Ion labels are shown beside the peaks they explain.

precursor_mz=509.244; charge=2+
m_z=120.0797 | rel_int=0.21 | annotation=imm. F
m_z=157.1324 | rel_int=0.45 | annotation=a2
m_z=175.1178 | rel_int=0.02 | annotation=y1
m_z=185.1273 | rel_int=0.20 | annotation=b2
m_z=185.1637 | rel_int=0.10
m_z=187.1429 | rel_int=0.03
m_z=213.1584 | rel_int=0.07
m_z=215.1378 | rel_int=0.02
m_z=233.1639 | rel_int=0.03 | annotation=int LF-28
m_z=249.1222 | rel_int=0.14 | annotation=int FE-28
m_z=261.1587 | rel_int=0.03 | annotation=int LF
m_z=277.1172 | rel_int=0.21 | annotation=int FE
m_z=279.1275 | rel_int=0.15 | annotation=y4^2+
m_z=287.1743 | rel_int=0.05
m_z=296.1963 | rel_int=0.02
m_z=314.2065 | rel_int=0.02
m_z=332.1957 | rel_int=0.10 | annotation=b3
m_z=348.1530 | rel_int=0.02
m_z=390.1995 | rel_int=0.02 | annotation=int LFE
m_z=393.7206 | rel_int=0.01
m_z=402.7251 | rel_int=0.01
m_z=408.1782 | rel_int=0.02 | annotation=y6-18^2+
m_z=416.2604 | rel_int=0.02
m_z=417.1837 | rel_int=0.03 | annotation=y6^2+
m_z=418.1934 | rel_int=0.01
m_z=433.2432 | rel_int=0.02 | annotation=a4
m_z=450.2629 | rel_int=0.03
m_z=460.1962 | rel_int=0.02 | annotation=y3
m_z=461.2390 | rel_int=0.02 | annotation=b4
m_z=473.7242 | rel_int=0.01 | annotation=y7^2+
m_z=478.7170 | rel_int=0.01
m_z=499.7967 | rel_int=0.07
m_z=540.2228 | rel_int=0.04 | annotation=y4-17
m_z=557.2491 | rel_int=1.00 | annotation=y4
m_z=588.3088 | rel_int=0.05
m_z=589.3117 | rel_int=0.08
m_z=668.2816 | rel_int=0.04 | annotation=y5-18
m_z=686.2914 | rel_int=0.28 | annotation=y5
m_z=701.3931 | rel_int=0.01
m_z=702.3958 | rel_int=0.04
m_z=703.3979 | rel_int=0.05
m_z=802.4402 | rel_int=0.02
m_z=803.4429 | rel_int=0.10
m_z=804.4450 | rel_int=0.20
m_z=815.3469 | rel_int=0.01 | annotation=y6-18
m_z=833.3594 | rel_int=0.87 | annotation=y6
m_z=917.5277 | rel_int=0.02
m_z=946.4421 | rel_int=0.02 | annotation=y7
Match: ALFEPGC[Nethylmaleimide]R
Confidence: secure
Modified residues: N-ethylmaleimide on C7
Calculated mass: 1016.4750 Da
Matched intensity: 79%
Cleavages seen: 6 of 7
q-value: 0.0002
Measured neutral mass: 1016.473 Da
Order not fixed by the main ion series: G6-C7

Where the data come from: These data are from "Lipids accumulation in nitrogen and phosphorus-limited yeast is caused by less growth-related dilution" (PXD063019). Organisms in this study: Yarrowia lipolytica and Rhodotorula toruloides. Recorded for this sample: strain: IFO0880; material: cells; method: label-free data-dependent acquisition, Orbitrap Fusion Lumos. Proteins were digested with trypsin. Fragmentation mode: HCD.